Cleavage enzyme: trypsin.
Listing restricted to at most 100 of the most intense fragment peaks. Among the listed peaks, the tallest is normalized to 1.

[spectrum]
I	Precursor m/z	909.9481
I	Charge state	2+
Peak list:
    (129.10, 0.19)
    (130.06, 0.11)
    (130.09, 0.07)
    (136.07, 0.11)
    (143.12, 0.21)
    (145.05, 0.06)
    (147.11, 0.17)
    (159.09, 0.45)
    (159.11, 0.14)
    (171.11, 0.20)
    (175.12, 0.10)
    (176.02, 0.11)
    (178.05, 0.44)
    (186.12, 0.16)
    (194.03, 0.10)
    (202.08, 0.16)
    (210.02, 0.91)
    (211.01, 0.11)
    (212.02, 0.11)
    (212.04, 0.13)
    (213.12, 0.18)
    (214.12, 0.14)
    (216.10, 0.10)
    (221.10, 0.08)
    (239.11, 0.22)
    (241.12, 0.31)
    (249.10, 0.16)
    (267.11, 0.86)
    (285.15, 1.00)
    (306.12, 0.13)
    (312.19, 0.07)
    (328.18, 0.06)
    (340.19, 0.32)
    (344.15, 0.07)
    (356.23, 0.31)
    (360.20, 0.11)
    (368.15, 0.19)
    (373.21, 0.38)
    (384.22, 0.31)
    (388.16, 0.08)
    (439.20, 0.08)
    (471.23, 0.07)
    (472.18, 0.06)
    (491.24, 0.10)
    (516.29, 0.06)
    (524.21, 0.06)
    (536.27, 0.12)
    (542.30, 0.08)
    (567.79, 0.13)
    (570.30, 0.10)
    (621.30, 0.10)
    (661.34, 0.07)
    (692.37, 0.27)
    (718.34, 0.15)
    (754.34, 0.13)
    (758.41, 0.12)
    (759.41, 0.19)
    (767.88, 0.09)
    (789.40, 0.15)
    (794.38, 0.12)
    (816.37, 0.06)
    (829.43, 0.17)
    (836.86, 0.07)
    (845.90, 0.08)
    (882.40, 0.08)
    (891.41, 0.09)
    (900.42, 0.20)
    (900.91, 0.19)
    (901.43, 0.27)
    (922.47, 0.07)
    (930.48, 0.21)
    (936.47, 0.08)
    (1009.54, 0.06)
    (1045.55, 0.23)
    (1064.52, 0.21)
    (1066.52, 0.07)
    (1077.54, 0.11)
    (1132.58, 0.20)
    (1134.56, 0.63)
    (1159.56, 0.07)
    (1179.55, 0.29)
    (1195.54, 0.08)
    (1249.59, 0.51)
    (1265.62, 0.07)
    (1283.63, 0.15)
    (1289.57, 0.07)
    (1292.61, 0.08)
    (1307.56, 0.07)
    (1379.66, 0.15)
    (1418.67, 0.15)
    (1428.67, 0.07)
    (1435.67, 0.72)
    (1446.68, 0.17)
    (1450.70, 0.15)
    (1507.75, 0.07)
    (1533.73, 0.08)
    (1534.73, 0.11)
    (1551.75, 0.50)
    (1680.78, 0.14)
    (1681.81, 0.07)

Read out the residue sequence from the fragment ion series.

The precursor is at m/z 909.9481, its charge is 2+, and its neutral mass is 1817.882 Da.

From a start of water plus a proton (19.018), the y ions read from the C-terminal end:
y1 147.11: +128.09 = K
y3 373.21: +226.10 = a gap consistent with E + P
y4 536.27: +163.06 = Y
y5 692.37: +156.10 = R
y6 829.43: +137.06 = H
y7 930.48: +101.05 = T
y8 1077.54: +147.06 = F
y9 1134.56: +57.02 = G
y10 1249.59: +115.03 = D
y11 1435.67: +186.08 = W
y12 1534.73: +99.06 = V
Remainder from the last y ion to MH+: 284.16 = a gap consistent with Q + R

Start at 1.007 (a proton) and follow the b series from the N-terminus:
b2 171.11: +170.10 = a gap consistent with A + V, or G + L/I
b3 285.15: +114.04 = N
b4 384.22: +99.07 = V
b5 570.30: +186.08 = W
b 1283.63: +713.33 = an unread stretch
b 1446.68: +163.05 = Y
From: last b ion; to: whole peptide (MH+ - H2O); difference: 354.20 = an unread stretch

From these steps alone: [gap 170.10]NVWDGFTHRY[gap 226.10]K.

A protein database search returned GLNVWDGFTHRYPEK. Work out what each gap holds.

The gap of 170.10 is GL, calculated 170.106.
The gap of 226.10 is PE, calculated 226.095.
Total: 1817.885 Da calculated, 1817.882 Da from the precursor.

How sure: near certain, 99%
Annotation:
* 129.10 = y1-H2O
* 130.09 = y1-NH3
* 136.07 = immonium Y
* 143.12 = a2
* 147.11 = y1
* 159.09 = immonium W
* 171.11 = b2
* 285.15 = b3
* 356.23 = a4
* 373.21 = y3
* 384.22 = b4
* 536.27 = y4
* 542.30 = a5
* 567.79 = y9++
* 570.30 = b5
* 692.37 = y5
* 718.34 = y11++
* 767.88 = y12++
* 816.37 = y13-NH3++
* 829.43 = y6
* 901.43 = parent-NH3++
* 930.48 = y7
* 1077.54 = y8
* 1134.56 = y9
* 1249.59 = y10
* 1265.62 = b11-H2O
* 1283.63 = b11
* 1428.67 = b12-H2O
* 1435.67 = y11
* 1446.68 = b12
* 1534.73 = y12